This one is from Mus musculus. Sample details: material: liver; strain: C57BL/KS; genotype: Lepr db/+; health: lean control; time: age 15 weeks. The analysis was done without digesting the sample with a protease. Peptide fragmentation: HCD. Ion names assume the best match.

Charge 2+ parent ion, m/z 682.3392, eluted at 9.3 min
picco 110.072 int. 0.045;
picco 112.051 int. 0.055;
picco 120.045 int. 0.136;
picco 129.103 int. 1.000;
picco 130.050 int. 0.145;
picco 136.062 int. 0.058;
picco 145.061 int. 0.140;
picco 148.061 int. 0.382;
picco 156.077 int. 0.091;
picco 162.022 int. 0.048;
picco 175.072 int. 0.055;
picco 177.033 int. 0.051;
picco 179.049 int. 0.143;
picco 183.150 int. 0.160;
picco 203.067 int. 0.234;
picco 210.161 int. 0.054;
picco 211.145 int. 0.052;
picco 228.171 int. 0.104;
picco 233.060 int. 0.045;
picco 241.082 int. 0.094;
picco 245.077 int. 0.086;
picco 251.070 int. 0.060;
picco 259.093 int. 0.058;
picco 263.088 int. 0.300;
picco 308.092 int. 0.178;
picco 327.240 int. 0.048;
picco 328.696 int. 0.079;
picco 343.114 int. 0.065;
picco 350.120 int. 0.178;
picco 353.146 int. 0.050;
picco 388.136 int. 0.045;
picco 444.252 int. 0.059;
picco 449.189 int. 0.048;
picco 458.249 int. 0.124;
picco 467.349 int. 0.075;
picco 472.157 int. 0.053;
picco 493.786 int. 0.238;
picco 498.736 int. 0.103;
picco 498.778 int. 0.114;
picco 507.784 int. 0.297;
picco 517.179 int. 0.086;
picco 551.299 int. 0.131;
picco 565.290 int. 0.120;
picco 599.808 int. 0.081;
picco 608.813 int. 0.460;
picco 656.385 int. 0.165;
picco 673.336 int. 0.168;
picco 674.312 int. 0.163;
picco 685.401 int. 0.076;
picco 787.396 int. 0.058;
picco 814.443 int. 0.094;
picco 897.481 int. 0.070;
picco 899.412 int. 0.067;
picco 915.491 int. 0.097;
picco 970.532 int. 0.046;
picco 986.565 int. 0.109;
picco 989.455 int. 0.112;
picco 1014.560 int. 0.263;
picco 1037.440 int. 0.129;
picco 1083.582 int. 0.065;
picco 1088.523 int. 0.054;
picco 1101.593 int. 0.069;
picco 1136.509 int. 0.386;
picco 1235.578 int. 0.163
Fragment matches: 148.061 is y1 +E | 263.088 is y2 +D | 350.120 is y3 +S | 449.189 is y4 +V | 1037.440 is y9 | 1136.509 is y10 +V | 1235.578 is y11 +V | 228.171 is b2 +KV | 327.240 is b3 +V | 685.401 is b6 +SRD | 814.443 is b7 +E | 915.491 is b8 +T | 458.249 is b8++ | 1014.560 is b9 +V | 507.784 is b9++ | 1101.593 is b10 +S | 551.299 is b10++ | 608.813 is b11++ +D | 130.050 is y1-H2O | 245.077 is y2-H2O | 210.161 is b2-H2O | 211.145 is b2-NH3 | 897.481 is b8-H2O | 498.778 is b9-H2O++ | 1083.582 is b10-H2O | 599.808 is b11-H2O++ | 986.565 is a9 | 673.336 is precursor-H2O++ | 175.072 is int. SD-CO | 203.067 is int. SD
Assignment: KVVSRDETVSDE (almost certain)
Calculated monoisotopic mass: 1362.6627 Da | Precursor error: +0.8 ppm | Protein: Cytochrome P450 3A13 (Cyp3a13, Q64464) | Position in protein: 492-503 | Order not shown by the fragments: S4-D6